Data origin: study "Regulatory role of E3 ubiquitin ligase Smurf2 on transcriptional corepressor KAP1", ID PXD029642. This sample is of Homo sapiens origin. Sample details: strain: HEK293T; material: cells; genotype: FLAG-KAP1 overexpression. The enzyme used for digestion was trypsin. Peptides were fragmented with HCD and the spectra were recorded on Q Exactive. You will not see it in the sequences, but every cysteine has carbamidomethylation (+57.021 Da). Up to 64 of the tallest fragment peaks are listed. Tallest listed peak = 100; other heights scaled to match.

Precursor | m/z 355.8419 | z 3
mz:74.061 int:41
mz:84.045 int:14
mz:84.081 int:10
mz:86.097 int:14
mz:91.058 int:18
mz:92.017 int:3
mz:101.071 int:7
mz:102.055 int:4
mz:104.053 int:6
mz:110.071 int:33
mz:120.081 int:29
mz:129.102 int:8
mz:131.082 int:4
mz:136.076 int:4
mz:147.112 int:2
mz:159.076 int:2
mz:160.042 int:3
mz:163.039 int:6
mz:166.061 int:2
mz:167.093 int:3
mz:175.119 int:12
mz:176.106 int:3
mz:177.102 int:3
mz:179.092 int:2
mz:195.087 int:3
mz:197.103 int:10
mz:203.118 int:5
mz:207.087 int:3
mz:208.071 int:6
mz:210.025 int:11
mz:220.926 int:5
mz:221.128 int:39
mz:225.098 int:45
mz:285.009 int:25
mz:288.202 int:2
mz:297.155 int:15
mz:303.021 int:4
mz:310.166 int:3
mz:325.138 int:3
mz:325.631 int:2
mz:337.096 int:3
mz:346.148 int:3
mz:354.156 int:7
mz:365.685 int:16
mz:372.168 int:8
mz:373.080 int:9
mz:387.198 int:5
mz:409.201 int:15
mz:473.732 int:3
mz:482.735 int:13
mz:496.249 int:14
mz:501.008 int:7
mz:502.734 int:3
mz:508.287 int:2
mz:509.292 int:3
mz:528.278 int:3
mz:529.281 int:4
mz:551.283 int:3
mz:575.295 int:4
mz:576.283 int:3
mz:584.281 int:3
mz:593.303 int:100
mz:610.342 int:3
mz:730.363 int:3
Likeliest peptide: TFSHPSSFR
Confidence: 99%
Chemical formula: C48H68N14O14; Theoretical neutral mass: 1064.5039 Da; Precursor error: -0.1 ppm; Bond coverage: 6 of 8; Species: Homo sapiens; Precursor neutral mass: 1064.504 Da
Annotation: a1+ (74.061), imm. H (110.071), imm. F (120.081), y1+ (175.119), int SH-CO (197.103), int SH-H2O (207.087), a2+ (221.128), int SH (225.098), y5++ (297.155), int FSH-H2O (354.156), y6++ (365.685), int FSH (372.168), y7++ (409.201), y8-H2O++ (473.732), y8++ (482.735), y4+ (496.249), y5-H2O+ (575.295), y5-NH3+ (576.283), y5+ (593.303), y6+ (730.363)